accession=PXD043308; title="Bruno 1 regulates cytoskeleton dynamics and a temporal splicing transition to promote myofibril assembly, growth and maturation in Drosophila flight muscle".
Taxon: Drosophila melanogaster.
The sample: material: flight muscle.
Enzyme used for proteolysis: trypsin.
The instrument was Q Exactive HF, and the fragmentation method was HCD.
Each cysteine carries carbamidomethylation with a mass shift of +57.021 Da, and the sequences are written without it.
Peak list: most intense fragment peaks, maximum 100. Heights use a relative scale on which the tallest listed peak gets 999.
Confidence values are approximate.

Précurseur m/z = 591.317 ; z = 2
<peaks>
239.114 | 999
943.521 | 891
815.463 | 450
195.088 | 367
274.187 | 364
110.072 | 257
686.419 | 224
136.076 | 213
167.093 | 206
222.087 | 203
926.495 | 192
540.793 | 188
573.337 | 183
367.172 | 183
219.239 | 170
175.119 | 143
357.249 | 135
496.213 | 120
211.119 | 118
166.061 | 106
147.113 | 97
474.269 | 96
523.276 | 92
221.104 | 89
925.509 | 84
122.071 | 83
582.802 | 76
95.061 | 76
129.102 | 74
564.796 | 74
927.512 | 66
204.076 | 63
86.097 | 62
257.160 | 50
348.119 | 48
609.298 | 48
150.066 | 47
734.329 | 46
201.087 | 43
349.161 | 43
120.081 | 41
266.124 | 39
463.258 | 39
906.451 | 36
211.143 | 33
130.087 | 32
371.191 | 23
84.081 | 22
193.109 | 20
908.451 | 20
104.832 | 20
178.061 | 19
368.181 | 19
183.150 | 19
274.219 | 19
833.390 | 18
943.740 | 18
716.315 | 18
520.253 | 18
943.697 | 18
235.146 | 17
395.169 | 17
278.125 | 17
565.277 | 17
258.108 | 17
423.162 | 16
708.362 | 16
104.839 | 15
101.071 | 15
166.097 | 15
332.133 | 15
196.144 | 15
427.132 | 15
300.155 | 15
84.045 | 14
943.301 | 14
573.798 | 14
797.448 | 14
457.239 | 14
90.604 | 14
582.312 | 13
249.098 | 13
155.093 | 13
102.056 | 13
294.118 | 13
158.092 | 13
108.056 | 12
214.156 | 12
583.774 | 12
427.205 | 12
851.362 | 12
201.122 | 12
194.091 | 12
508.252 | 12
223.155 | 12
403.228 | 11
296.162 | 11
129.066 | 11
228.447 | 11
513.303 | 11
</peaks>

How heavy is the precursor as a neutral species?
1180.619 Da, the result of (m/z minus 1.00728) times 2.

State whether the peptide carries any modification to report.
The answer is no.

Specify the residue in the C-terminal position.
The residue is arginine (R).

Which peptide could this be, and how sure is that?
THQEIVAEVR
Assignment confidence: almost certain
Alternatives: none

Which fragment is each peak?
- 175.12: y1
- 274.19: y2
- 403.23: y3
- 474.27: y4
- 573.34: y5
- 686.42: y6
- 815.46: y7
- 943.52: y8
- 540.79: y9^2+
- 239.11: b2
- 367.17: b3
- 496.21: b4
- 609.30: b5
- 708.36: b6
- 908.45: b8
- 158.09: y1-NH3
- 257.16: y2-NH3
- 457.24: y4-NH3
- 797.45: y7-H2O
- 925.51: y8-H2O
- 926.50: y8-NH3
- 463.26: y8-H2O^2+
- 221.10: b2-H2O
- 349.16: b3-H2O
- 211.12: a2
- 582.31: prec-H2O^2+
- 582.80: prec-NH3^2+
- 201.09: internal-AE
- 258.11: internal-QE
- 266.12: internal-HQ
- 300.16: internal-VAE
- 371.19: internal-QEI
- 395.17: internal-HQE
- 508.25: internal-HQEI
- 84.05: immonium E-H2O
- 86.10: immonium L/I
- 101.07: immonium Q
- 102.06: immonium E
- 110.07: immonium H

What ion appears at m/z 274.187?
The peak at m/z 274.187 comes from y2, that is, the last 2 residues (VR), charge 1+.

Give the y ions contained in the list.
y1, y2, y3, y4, y5, y6, y7, y8 and y9.